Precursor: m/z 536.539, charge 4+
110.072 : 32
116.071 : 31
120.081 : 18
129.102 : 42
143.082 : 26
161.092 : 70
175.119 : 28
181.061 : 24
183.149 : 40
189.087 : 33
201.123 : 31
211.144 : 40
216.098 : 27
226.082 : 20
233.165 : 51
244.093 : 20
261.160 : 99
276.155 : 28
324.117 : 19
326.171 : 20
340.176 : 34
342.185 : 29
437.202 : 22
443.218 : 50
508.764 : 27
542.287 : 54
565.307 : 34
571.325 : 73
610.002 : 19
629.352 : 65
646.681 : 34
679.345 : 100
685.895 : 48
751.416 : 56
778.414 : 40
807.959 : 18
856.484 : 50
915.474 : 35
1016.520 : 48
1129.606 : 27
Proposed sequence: TSQDPLMIKITHVHVHMR [confident]
Mods: none | Calculated mass: 2142.1190 Da | Order not shown by the fragments: T1-S2, Q3-D4, H16-M17
Fragment annotation: 175.119 y(1), 443.218 y(3), 542.287 y(4), 679.345 y(5), 340.176 y(5)++, 778.414 y(6), 915.474 y(7), 1016.520 y(8), 508.764 y(8)++, 1129.606 y(9), 565.307 y(9)++, 629.352 y(10)++, 685.895 y(11)++, 751.416 y(12)++, 807.959 y(13)++, 856.484 y(14)++, 571.325 y(14)+++, 189.087 b(2), 161.092 a(2), 183.149 int PL-CO, 211.144 int PL, 216.098 int SQ, 244.093 int QD, 326.171 int DPL, 342.185 int PLM, 110.072 H immonium

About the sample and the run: Sample origin: Homo sapiens. Digest: trypsin. Fragmentation method: HCD.